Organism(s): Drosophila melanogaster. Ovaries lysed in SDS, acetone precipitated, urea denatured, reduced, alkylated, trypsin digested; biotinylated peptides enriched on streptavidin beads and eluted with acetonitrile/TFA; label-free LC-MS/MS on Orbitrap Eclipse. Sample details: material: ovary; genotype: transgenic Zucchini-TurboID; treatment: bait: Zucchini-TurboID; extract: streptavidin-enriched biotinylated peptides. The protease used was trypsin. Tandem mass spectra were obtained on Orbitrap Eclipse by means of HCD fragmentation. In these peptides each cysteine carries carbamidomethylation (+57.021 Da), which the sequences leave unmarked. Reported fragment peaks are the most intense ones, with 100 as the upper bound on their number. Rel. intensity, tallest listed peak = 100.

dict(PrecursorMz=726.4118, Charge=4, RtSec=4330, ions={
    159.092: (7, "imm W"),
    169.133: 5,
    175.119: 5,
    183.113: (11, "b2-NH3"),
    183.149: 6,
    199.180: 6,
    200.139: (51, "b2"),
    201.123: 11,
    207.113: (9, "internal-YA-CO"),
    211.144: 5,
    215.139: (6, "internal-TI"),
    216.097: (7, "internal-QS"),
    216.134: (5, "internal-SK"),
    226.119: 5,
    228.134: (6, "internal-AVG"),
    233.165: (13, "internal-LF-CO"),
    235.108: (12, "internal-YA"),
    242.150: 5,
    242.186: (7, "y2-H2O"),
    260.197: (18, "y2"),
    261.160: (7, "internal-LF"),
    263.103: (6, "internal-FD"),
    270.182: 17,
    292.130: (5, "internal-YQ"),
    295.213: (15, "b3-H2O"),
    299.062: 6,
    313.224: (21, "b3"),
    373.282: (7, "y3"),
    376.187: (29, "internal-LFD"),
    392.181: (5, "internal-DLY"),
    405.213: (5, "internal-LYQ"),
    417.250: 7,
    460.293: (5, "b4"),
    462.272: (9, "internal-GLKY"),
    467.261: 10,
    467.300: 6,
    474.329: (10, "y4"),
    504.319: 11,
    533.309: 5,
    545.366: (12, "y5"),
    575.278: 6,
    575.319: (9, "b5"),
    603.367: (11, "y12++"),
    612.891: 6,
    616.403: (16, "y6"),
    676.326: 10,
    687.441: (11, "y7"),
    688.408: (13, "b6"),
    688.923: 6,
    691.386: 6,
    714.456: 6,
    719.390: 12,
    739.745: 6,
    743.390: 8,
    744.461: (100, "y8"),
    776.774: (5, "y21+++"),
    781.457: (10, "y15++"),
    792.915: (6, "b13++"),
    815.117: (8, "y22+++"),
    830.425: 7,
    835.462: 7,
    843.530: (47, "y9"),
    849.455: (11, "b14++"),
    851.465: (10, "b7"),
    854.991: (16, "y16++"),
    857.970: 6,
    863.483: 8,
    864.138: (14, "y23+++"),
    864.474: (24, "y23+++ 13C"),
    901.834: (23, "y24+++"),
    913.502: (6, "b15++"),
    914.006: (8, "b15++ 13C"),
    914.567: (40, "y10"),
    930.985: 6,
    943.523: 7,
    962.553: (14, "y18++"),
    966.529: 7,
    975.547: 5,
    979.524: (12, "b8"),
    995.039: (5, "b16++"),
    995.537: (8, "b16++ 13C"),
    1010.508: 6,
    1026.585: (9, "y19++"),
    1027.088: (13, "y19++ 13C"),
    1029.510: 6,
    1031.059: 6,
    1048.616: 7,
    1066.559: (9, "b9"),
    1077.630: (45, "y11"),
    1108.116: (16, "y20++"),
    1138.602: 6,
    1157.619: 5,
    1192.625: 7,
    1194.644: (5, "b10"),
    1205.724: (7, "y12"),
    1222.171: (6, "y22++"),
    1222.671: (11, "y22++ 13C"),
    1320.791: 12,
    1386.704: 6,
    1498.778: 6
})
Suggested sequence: AKLFDLYQSKFWGLKYAVGAAATILK
Confidence: almost certain
Alternatives: n/a
Calculated mass: 2901.6157 Da
Error: +0.8 ppm
Intensity explained: 74%
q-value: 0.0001
Neutral mass: 2901.618 Da